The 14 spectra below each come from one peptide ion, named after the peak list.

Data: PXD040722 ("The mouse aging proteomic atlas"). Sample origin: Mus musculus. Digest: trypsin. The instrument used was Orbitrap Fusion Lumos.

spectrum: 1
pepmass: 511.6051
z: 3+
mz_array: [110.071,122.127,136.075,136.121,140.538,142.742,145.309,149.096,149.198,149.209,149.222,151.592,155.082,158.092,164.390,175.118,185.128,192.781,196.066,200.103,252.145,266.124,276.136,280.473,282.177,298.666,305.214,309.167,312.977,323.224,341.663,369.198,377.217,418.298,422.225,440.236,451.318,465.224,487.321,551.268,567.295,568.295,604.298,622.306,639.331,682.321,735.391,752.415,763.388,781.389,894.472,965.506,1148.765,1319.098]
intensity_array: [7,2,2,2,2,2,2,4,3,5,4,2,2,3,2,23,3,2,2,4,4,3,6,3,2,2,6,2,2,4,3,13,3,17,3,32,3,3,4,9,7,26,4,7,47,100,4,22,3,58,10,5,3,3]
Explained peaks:
175.118 → y1
369.198 → y3
440.236 → y4
568.295 → y5
639.331 → y6
752.415 → y7
418.298 → b1
567.295 → b2
682.321 → b3
781.389 → b4
894.472 → b5
965.506 → b6
158.092 → y1-NH3
422.225 → y4-H2O
551.268 → y5-NH3
276.136 → y5-NH3++
622.306 → y6-NH3
735.391 → y7-NH3
185.128 → LA internal
200.103 → AQ internal
266.124 → AGH internal
110.071 → H immonium
305.214 → tag ion
Best candidate: [+304.2071]-LC[+45.9877]DVLAQAGHR, 90%

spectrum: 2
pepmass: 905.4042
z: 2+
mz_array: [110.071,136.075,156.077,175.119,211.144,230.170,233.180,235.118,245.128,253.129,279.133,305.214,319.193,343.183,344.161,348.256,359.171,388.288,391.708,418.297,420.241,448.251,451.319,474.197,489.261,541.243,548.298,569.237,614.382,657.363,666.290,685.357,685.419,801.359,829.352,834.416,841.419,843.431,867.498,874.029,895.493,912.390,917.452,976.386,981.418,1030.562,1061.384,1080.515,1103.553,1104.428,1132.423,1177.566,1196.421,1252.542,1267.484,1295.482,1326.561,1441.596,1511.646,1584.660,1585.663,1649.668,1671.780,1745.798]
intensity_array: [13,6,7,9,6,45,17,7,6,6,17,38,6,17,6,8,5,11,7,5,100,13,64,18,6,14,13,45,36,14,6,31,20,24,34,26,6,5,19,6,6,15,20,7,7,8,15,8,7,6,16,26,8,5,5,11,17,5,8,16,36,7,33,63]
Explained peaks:
451.319 → y1
614.382 → y2
685.419 → y3
834.416 → y4
420.241 → b1
569.237 → b2
666.290 → b3
829.352 → b4
976.386 → b5
1196.421 → b7
917.452 → y5-CH4SO
1080.515 → y6-CH4SO
1177.566 → y7-CH4SO
1326.561 → y8-CH4SO
912.390 → b5-CH4SO
1061.384 → b6-CH4SO
1132.423 → b7-CH4SO
1295.482 → b8-CH4SO
541.243 → a2
801.359 → a4
136.075 → Y immonium
305.214 → tag ion
Best candidate: [+304.2071]-DC[+45.9877]PYM[+15.9949]C[+45.9877]AYK[+304.2071], 90%

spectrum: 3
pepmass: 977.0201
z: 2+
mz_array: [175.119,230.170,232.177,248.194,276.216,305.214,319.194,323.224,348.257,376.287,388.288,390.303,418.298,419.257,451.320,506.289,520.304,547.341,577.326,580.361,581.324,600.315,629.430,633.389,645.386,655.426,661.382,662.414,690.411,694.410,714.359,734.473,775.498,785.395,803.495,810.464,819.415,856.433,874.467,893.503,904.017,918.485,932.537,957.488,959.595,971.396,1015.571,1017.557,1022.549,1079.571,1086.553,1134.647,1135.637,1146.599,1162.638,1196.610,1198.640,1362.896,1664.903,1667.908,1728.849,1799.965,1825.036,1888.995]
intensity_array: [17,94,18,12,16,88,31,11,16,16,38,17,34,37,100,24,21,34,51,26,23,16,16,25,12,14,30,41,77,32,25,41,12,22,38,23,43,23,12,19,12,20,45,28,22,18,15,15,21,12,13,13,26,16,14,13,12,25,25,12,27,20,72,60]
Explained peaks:
451.320 → y1
580.361 → y2
874.467 → y4
419.257 → b1
520.304 → b2
577.326 → b3
690.411 → b4
803.495 → b5
932.537 → b6
1079.571 → b7
810.464 → y4-CH4SO
1015.571 → b7-CH4SO
1162.638 → b8-CH4SO
662.414 → a4
775.498 → a5
305.214 → tag ion
Best candidate: (tmtpro)-NTGIIEM(ox)FM(ox)EK(tmtpro), 99%
Precursor mass error: +0.6 ppm | Cleavages seen: 9 of 10

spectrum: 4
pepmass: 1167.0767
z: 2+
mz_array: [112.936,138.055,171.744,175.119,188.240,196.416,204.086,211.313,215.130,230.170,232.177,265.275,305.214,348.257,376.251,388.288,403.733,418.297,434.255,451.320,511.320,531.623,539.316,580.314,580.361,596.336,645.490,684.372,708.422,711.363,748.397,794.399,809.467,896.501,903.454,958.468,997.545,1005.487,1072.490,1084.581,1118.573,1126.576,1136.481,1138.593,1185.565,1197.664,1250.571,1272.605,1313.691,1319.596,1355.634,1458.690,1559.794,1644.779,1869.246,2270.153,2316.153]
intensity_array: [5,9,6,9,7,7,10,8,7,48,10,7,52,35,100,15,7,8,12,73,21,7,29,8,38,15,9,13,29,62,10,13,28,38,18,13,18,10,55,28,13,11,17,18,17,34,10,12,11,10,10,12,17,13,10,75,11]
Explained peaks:
451.320 → y1
580.361 → y2
708.422 → y3
809.467 → y4
896.501 → y5
997.545 → y6
1084.581 → y7
1197.664 → y8
376.251 → b1
539.316 → b2
596.336 → b3
711.363 → b4
1136.481 → b7
794.399 → b5-CH4SO
1072.490 → b7-CH4SO
1272.605 → b9-CH4SO
348.257 → a1
511.320 → a2
305.214 → tag ion
Best candidate: (tmtpro)-AYGDM(ox)YDLSTSTQEK(tmtpro), 99%
Precursor mass error: -0.1 ppm | Cleavages seen: 12 of 14

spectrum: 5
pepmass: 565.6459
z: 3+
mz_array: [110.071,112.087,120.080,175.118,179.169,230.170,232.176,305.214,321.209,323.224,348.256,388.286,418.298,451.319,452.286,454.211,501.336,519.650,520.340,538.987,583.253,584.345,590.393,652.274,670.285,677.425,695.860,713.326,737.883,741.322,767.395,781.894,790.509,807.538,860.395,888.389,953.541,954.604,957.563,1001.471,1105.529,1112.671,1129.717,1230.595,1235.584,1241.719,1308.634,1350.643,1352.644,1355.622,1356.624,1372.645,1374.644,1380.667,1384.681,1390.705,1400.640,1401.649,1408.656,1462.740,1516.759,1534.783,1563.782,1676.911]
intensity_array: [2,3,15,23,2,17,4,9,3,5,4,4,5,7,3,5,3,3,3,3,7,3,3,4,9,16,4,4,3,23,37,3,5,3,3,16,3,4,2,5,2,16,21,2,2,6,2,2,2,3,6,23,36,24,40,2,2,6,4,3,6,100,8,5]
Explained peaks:
175.118 → y1
807.538 → y4
954.604 → y5
1112.671 → y7
1241.719 → y8
454.211 → b1
583.253 → b2
670.285 → b3
741.322 → b4
888.389 → b5
1001.471 → b6
590.393 → y2-NH3
677.425 → y3-NH3
790.509 → y4-NH3
652.274 → b3-H2O
713.326 → a4
860.395 → a5
112.087 → R-NH3 immonium
120.080 → F immonium
305.214 → tag ion
Best candidate: [+304.2071]-C[+45.9877]ESAFLSK[+304.2071]R, 90%

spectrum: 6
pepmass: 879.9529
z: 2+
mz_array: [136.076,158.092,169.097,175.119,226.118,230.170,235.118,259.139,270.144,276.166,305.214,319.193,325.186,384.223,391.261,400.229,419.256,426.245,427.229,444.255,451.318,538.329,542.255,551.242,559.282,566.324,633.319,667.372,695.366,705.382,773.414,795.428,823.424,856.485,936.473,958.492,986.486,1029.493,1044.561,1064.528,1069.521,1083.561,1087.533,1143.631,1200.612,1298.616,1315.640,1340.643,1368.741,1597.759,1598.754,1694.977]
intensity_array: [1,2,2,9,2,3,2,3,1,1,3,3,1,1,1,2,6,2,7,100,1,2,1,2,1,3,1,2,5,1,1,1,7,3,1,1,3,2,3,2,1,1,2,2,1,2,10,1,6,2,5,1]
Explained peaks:
175.119 → y1
276.166 → y2
444.255 → y4
559.282 → y5
773.414 → y7
936.473 → y8
1064.528 → y9
1340.643 → y11
419.256 → b1
566.324 → b2
695.366 → b3
823.424 → b4
986.486 → b5
1087.533 → b6
1200.612 → b7
1315.640 → b8
158.092 → y1-NH3
259.139 → y2-NH3
426.245 → y4-H2O
427.229 → y4-NH3
542.255 → y5-NH3
1069.521 → b6-H2O
1298.616 → b8-NH3
391.261 → a1
538.329 → a2
667.372 → a3
795.428 → a4
958.492 → a5
169.097 → PA internal
270.144 → PAT internal
136.076 → Y immonium
305.214 → tag ion
Best candidate: (tmtpro)-NFEQYTLDPATR, 99%
Precursor mass error: +0.2 ppm | Cleavages seen: 10 of 11

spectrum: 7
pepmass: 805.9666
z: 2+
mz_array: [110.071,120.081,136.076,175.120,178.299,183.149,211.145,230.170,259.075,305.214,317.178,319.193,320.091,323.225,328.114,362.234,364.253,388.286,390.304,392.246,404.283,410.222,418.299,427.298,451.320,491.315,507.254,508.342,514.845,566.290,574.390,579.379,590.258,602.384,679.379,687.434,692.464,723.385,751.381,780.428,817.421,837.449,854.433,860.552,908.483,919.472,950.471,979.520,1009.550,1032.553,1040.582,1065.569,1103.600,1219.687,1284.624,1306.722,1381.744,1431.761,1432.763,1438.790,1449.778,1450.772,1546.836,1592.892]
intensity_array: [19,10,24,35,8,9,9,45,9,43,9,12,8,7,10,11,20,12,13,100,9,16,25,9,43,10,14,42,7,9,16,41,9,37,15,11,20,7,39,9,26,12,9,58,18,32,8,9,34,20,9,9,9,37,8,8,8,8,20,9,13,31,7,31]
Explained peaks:
451.320 → y1
508.342 → y2
579.379 → y3
692.464 → y4
860.552 → y6
1009.550 → y7
1219.687 → y9
392.246 → b1
602.384 → b3
751.381 → b4
919.472 → b6
1032.553 → b7
1103.600 → b8
491.315 → y2-NH3
364.253 → a1
574.390 → a3
723.385 → a4
183.149 → PI-CO internal
211.145 → PI internal
305.214 → tag ion
Best candidate: [+304.2071]-SPIC[+45.9877]PALAGK[+304.2071], 90%

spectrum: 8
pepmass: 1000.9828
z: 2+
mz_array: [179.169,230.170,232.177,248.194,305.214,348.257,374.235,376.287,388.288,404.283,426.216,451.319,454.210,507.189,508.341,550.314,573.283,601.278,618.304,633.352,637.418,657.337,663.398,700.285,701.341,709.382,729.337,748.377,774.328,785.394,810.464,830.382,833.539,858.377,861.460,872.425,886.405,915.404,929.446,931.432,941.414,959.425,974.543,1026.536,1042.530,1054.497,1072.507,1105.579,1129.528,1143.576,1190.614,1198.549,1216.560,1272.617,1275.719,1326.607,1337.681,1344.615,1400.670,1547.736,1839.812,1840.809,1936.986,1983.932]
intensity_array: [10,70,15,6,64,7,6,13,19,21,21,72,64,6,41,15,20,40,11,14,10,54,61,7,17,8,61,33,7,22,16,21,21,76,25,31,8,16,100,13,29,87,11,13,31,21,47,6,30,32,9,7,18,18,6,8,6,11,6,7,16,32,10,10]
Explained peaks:
451.319 → y1
508.341 → y2
657.337 → y3
785.394 → y4
872.425 → y5
929.446 → y6
1042.530 → y7
1143.576 → y8
1272.617 → y9
1400.670 → y10
1547.736 → y11
454.210 → b1
601.278 → b2
729.337 → b3
858.377 → b4
959.425 → b5
1072.507 → b6
1129.528 → b7
1216.560 → b8
1344.615 → b9
941.414 → b5-H2O
1054.497 → b6-H2O
1198.549 → b8-H2O
1326.607 → b9-H2O
426.216 → a1
573.283 → a2
701.341 → a3
830.382 → a4
931.432 → a5
305.214 → tag ion
Best candidate: [+304.2071]-C[+45.9877]FQETIGSQC[+45.9877]GK[+304.2071], 90%

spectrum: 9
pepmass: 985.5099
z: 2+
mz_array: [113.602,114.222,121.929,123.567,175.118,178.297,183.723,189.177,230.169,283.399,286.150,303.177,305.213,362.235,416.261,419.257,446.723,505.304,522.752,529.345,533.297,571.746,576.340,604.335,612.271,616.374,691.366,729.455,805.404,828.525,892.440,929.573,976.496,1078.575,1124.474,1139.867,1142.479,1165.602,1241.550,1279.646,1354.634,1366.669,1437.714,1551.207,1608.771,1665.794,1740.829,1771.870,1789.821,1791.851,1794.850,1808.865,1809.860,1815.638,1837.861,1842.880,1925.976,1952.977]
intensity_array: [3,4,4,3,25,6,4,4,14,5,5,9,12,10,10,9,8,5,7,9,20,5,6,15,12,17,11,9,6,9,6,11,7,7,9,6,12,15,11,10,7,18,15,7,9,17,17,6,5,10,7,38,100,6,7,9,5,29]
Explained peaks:
175.118 → y1
303.177 → y3
416.261 → y4
529.345 → y5
616.374 → y6
729.455 → y7
828.525 → y8
929.573 → y9
1078.575 → y10
1165.602 → y11
1279.646 → y12
1366.669 → y13
1437.714 → y14
1608.771 → y16
362.235 → b1
419.257 → b2
533.297 → b3
604.335 → b4
691.366 → b5
805.404 → b6
892.440 → b7
1142.479 → b9
1241.550 → b10
1354.634 → b11
286.150 → y3-NH3
1124.474 → b9-H2O
505.304 → a3
576.340 → a4
976.496 → parent-H2O++
305.213 → tag ion
Best candidate: [+304.2071]-GGNASNSC[+45.9877]TVLSLLGAR, 90%

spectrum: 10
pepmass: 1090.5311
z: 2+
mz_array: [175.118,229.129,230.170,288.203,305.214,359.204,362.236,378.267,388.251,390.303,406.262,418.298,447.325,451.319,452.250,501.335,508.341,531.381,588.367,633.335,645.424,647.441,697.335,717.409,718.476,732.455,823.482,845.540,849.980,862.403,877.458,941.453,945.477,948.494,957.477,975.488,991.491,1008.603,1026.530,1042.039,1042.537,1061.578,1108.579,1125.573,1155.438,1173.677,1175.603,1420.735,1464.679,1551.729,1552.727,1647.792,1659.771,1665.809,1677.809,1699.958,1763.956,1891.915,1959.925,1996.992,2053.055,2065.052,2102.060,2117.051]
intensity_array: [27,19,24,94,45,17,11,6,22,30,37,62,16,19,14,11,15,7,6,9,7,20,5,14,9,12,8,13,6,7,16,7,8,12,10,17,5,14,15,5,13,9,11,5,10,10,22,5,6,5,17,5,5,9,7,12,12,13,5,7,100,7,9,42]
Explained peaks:
175.118 → y1
288.203 → y2
697.335 → y5
452.250 → b1
941.453 → b6
1125.573 → b8
633.335 → y5-CH4SO
1175.603 → y10-CH4SO
1551.729 → y14-CH4SO
501.335 → b2-CH4SO
588.367 → b3-CH4SO
877.458 → b6-CH4SO
948.494 → b7-CH4SO
1061.578 → b8-CH4SO
305.214 → tag ion
Best candidate: (tmtpro)-M(ox)ISSSDAITQEFM(ox)DLR, 90%
Precursor mass error: +0.7 ppm | Cleavages seen: 6 of 15

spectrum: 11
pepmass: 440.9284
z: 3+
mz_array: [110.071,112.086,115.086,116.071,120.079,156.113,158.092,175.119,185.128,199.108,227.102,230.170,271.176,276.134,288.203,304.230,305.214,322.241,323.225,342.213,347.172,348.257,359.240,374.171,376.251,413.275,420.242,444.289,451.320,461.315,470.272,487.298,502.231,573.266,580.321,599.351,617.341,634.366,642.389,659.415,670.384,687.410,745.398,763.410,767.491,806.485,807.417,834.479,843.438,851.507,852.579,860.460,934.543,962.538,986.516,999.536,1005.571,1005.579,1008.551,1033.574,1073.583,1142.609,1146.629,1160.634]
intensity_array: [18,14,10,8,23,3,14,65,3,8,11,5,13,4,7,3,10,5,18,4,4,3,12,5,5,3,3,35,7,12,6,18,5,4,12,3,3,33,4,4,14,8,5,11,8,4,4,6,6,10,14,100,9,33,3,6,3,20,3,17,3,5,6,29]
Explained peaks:
175.119 → y1
288.203 → y2
359.240 → y3
487.298 → y4
634.366 → y5
763.410 → y6
860.460 → y7
461.315 → b1
687.410 → b3
834.479 → b4
962.538 → b5
1033.574 → b6
158.092 → y1-NH3
271.176 → y2-NH3
342.213 → y3-NH3
470.272 → y4-NH3
617.341 → y5-NH3
745.398 → y6-H2O
843.438 → y7-NH3
670.384 → b3-NH3
659.415 → a3
806.485 → a4
934.543 → a5
1005.579 → a6
185.128 → AL internal
199.108 → PE-CO internal
227.102 → PE internal
276.134 → FQ internal
347.172 → FQA internal
374.171 → PEF internal
502.231 → PEFQ internal
573.266 → PEFQA internal
112.086 → R-NH3 immonium
120.079 → F immonium
305.214 → tag ion
Best candidate: (tmtpro)-RPEFQALR, 99%
Precursor mass error: -0.1 ppm | Cleavages seen: 7 of 7

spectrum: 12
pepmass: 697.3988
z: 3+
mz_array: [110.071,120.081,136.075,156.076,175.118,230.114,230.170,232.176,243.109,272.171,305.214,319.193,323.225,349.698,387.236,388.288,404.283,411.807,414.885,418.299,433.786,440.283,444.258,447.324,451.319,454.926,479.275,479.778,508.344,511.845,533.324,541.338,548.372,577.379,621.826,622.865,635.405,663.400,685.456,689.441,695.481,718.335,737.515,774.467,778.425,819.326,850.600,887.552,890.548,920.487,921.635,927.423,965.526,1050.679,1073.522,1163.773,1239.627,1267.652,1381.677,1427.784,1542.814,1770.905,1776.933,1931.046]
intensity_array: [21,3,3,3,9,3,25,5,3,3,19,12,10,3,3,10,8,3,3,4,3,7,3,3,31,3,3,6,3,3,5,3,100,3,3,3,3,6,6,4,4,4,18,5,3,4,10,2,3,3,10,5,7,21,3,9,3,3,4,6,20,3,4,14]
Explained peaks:
451.319 → y1
548.372 → y2
663.400 → y3
778.425 → y4
927.423 → y5
737.515 → b1
850.600 → b2
921.635 → b3
1050.679 → b4
1163.773 → b5
1427.784 → b7
1542.814 → b8
305.214 → tag ion
Best candidate: [+304.2071]-K[+304.2071]IAELC[+45.9877]DDPK[+304.2071], 90%

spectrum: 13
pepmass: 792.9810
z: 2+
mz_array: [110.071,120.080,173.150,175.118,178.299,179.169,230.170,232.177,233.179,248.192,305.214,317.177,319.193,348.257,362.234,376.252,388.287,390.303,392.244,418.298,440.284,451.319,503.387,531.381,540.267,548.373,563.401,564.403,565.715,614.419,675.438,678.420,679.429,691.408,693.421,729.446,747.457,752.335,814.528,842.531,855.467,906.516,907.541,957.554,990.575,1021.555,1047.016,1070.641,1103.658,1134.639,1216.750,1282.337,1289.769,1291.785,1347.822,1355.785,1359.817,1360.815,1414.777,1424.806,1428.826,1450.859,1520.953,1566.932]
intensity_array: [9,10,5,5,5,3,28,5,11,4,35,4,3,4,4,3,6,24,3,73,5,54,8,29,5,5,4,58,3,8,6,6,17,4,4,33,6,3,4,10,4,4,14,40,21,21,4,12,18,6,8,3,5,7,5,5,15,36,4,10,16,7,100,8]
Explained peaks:
451.319 → y1
564.403 → y2
679.429 → y3
907.541 → y5
418.298 → b1
531.381 → b2
678.420 → b3
1021.555 → b6
1134.639 → b7
990.575 → y6-CH4SO
1103.658 → y7-CH4SO
614.419 → b3-CH4SO
729.446 → b4-CH4SO
842.531 → b5-CH4SO
957.554 → b6-CH4SO
1070.641 → b7-CH4SO
390.303 → a1
503.387 → a2
305.214 → tag ion
Best candidate: (tmtpro)-LLM(ox)DIDLK(tmtpro), 99%
Precursor mass error: +1.3 ppm | Cleavages seen: 6 of 7

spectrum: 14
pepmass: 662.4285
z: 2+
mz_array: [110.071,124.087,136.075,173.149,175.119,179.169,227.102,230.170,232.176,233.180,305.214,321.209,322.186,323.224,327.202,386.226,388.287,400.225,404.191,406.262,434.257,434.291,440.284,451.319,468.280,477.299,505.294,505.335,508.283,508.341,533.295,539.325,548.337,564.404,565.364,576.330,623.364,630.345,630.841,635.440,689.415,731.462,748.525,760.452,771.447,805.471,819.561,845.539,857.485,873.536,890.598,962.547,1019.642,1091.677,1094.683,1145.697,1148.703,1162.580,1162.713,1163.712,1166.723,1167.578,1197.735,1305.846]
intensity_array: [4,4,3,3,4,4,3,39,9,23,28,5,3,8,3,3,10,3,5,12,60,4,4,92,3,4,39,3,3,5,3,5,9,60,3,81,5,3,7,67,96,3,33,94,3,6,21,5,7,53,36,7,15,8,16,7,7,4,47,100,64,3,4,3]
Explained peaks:
451.319 → y1
564.404 → y2
635.440 → y3
748.525 → y4
819.561 → y5
890.598 → y6
434.257 → b1
505.294 → b2
576.330 → b3
689.415 → b4
760.452 → b5
873.536 → b6
434.291 → y1-NH3
406.262 → a1
477.299 → a2
548.337 → a3
845.539 → a6
327.202 → AALA internal
305.214 → tag ion
Best candidate: (tmtpro)-EAALALK(tmtpro), 99%
Precursor mass error: +0.4 ppm | Cleavages seen: 6 of 6